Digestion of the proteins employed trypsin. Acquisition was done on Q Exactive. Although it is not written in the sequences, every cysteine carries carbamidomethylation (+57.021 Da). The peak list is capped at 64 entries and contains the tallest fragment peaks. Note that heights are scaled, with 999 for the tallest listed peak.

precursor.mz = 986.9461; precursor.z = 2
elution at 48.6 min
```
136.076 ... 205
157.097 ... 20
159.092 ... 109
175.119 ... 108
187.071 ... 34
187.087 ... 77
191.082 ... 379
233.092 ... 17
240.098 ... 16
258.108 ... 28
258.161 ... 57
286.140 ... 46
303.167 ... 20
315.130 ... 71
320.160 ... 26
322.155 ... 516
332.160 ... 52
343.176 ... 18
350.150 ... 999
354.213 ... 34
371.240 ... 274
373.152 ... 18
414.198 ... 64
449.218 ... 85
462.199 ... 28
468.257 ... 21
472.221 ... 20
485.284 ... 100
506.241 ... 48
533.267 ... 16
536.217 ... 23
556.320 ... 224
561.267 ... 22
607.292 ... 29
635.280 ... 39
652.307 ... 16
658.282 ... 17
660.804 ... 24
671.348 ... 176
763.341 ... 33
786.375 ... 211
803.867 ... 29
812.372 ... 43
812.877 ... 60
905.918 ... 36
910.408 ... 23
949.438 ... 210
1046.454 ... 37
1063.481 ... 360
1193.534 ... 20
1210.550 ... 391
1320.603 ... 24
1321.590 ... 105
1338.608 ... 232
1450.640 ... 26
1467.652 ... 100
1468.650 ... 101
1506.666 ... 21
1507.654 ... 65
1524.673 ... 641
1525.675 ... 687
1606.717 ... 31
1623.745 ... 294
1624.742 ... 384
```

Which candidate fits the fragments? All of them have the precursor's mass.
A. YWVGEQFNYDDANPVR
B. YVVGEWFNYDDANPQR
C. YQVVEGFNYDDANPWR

Pick A, YWVGEQFNYDDANPVR. Matched b and y ions: 20 for A, 2 for B and 1 for C.

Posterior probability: 99%
Assigned peaks:
y1 +R 175.119
y3 +PV 371.240
y4 +N 485.284
y5 +A 556.320
y6 +D 671.348
y7 +D 786.375
y8 +Y 949.438
y9 +N 1063.481
y10 +F 1210.550
y11 +Q 1338.608
y12 +E 1467.652
y13 +G 1524.673
y14 +V 1623.745
y14++ 812.372
b2 +YW 350.150
b3 +V 449.218
b4 +G 506.241
b5 +E 635.280
b6 +Q 763.341
b7 +F 910.408
y3-NH3 354.213
y4-NH3 468.257
y9-NH3 1046.454
y10-NH3 1193.534
y11-H2O 1320.603
y11-NH3 1321.590
y11-H2O++ 660.804
y13-H2O 1506.666
y13-NH3 1507.654
y14-NH3 1606.717
y14-NH3++ 803.867
a2 322.155
a5 607.292
int(VG) 157.097
int(GE) 187.071
int(EQ-H2O) 240.098
int(EQ) 258.108
int(VGE) 286.140
int(GEQ) 315.130
int(WVG) 343.176
int(VGEQ) 414.198
int(GEQF) 462.199
int(WVGE) 472.221
imm Y 136.076
imm W 159.092
y14++ isotope 812.877
y12 isotope 1468.650
y13 isotope 1525.675
y14 isotope 1624.742